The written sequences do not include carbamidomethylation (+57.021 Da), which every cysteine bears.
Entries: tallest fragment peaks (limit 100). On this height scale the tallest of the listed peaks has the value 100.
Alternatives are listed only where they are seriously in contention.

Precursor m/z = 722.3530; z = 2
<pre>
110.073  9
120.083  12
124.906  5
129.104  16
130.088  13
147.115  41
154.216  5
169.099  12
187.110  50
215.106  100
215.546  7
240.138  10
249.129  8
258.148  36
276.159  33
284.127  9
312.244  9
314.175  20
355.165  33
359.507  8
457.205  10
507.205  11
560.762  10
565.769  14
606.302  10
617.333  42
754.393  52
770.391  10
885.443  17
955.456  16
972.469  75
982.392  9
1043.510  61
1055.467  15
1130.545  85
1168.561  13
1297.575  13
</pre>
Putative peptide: VDVSASMHNNIEK
ID confidence: 99%
PTMs: none
Elemental formula: C59H98N18O22S
Monoisotopic mass: 1442.6824 Da
Precursor error: +6.3 ppm
Intensity explained: 78%
Protein: Integrin beta-8 (ITGB8, P26012)
Organism: Homo sapiens
Order not fixed by the main ion series: V1-D2
Explained peaks:
mz,ion
147.115,y1
276.159,y2
617.333,y5
754.393,y6
885.443,y7
972.469,y8
1043.510,y9
1130.545,y10
565.769,y10²⁺
215.106,b2
314.175,b3
1055.467,b10
1168.561,b11
129.104,y1-H2O
130.088,y1-NH3
258.148,y2-H2O
606.302,y11-H2O²⁺
187.110,a2
110.073,imm(H)

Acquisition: The biological material was derived from Homo sapiens. The technique used to fragment the peptides was HCD.